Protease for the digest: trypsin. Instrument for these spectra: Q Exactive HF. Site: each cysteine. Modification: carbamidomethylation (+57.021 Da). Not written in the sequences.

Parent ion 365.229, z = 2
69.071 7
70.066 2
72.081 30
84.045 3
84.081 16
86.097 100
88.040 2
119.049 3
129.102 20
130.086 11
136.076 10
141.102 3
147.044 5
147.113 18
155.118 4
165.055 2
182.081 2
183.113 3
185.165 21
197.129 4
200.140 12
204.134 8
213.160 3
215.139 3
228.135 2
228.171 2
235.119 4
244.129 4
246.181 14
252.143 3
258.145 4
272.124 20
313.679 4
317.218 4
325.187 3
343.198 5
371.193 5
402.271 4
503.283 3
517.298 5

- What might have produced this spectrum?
  IVDGVVK (good)

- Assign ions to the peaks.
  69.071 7 ?
70.066 2 ?
72.081 30 Imm-V
84.045 3 ?
84.081 16 Imm-K-NH3
86.097 100 Imm-L/I
88.040 2 Imm-D
119.049 3 ?
129.102 20 y1-H2O
130.086 11 y1-NH3
136.076 10 ?
141.102 3 ?
147.044 5 ?
147.113 18 y1
155.118 4 ?
165.055 2 ?
182.081 2 ?
183.113 3 ?
185.165 21 a2
197.129 4 ?
200.140 12 ?
204.134 8 ?
213.160 3 b2
215.139 3 ?
228.135 2 ?
228.171 2 y2-H2O
235.119 4 ?
244.129 4 ?
246.181 14 y2
252.143 3 ?
258.145 4 ?
272.124 20 int(VDG)
313.679 4 ?
317.218 4 ?
325.187 3 ?
343.198 5 ?
371.193 5 int(VDGV)
402.271 4 y4
503.283 3 ?
517.298 5 y5